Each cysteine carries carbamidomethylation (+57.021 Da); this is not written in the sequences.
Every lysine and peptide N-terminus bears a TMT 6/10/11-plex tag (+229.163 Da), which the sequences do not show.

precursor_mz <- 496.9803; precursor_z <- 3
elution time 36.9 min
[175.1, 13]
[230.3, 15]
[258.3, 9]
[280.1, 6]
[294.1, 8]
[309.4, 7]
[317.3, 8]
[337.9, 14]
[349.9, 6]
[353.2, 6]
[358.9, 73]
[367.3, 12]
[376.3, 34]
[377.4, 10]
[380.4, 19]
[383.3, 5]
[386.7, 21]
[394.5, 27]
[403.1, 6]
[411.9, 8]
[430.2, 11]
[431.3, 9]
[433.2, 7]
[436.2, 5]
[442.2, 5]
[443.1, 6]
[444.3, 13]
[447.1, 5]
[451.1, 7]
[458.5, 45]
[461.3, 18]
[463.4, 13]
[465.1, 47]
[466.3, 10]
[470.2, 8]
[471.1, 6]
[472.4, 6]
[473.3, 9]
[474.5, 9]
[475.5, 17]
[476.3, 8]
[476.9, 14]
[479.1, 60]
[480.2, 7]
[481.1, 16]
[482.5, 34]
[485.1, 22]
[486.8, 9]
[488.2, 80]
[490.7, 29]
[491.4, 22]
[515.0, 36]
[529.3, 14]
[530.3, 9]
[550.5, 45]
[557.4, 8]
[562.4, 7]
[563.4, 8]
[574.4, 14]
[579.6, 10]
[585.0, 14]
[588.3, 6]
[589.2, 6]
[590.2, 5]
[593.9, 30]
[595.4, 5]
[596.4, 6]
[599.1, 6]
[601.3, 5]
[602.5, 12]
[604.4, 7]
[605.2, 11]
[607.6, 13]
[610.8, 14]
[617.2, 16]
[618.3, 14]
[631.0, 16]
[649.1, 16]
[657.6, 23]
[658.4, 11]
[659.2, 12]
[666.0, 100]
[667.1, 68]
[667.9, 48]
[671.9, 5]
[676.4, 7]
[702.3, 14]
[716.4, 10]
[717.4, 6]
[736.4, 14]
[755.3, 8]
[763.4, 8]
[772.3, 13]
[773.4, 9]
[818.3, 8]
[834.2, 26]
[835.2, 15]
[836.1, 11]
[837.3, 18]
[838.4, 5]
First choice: KSLQLASQR
Conf.: firm, 99%
Formula: C59[13C]8H119N17[15N]2O18
Monoisotopic mass: 1487.9190 Da
Precursor mass error: +0.1 ppm
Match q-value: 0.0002
From protein: Superkiller complex protein 3 (SKIC3, Q6PGP7)
Position in protein: 1425-1433
Species: Homo sapiens
Measured neutral mass: 1487.919 Da
Labelled peaks: 175.1 y1, 337.9 b2^2+, 394.5 b3^2+, 458.5 b4^2+, 461.3 y4, 515.0 b5^2+, 550.5 b6^2+, 574.4 y5, 593.9 b7^2+, 702.3 y6

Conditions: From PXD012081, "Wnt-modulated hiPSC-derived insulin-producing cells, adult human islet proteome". Taxonomy: Homo sapiens. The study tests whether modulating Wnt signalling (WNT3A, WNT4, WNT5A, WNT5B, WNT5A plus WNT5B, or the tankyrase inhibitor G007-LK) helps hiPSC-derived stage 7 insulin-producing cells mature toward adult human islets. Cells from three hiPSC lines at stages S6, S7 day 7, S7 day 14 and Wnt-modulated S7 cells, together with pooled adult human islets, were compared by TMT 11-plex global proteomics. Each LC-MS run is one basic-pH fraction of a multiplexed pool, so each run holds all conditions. Enzyme: trypsin. Fragment spectra were generated by CID and measured on Orbitrap Fusion. Fragments were measured at unit resolution, so match them within 0.5 m/z.